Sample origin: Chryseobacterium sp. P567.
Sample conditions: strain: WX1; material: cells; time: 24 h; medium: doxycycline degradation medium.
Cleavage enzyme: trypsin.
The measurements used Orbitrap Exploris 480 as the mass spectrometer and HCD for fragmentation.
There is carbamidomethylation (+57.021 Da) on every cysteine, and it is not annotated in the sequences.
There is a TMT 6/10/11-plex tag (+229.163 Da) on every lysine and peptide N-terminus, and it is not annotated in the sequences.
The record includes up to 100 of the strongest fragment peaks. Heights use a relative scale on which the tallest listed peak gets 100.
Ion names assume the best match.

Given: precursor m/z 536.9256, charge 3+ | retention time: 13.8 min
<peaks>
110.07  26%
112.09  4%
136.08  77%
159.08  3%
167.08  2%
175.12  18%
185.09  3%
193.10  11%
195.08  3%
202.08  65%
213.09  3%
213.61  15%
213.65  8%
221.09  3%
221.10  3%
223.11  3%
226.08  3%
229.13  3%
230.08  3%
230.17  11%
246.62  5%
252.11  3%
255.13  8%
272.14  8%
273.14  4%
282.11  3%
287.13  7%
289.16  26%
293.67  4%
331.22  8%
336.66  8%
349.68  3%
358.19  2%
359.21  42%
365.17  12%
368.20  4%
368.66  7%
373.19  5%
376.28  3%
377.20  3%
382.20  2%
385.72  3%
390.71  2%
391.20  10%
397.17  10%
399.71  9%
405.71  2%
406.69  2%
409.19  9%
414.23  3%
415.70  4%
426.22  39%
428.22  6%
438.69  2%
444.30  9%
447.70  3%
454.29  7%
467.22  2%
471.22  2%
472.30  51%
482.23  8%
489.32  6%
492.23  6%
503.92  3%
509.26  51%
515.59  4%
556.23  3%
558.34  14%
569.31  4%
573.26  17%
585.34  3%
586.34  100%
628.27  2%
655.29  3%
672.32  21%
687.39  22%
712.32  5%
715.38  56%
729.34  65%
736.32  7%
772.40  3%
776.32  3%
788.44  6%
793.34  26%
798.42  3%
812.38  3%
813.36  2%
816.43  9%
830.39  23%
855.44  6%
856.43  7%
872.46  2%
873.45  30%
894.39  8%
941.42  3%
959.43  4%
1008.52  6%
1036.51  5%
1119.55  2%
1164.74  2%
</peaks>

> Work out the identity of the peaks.
175.12 y(1); 289.16 y(2); 426.22 y(3); 213.61 y(3)(2+); 573.26 y(4); 287.13 y(4)(2+); 736.32 y(5); 368.66 y(5)(2+); 793.34 y(6); 397.17 y(6)(2+); 894.39 y(7); 447.70 y(7)(2+); 359.21 b(1); 472.30 b(2); 586.34 b(3); 715.38 b(4); 816.43 b(5); 873.45 b(6); 1036.51 b(7); 272.14 y(2)-NH3; 409.19 y(3)-NH3; 509.26 y(4)-CH4SO; 556.23 y(4)-NH3; 255.13 y(4)-CH4SO(2+); 672.32 y(5)-CH4SO; 336.66 y(5)-CH4SO(2+); 729.34 y(6)-CH4SO; 776.32 y(6)-NH3; 365.17 y(6)-CH4SO(2+); 830.39 y(7)-CH4SO; 415.70 y(7)-CH4SO(2+); 438.69 y(7)-H2O(2+); 959.43 y(8)-CH4SO; 454.29 b(2)-H2O; 569.31 b(3)-NH3; 798.42 b(5)-H2O; 855.44 b(6)-H2O; 856.43 b(6)-NH3; 1119.55 b(8)-CH4SO; 331.22 a(1); 444.30 a(2); 558.34 a(3); 687.39 a(4); 788.44 a(5); 1008.52 a(7); 515.59 parent-CH4SO(3+); 159.08 internal-TG; 193.10 internal-GY-CO; 221.09 internal-GY; 252.11 internal-HN; 110.07 imm(H); 112.09 imm(R-NH3); 136.08 imm(Y); 230.17 cleaved tag

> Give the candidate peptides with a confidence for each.
ELNETGYM[Oxidation]HNR
Estimated probability: 0.99
Lower-ranked matches: none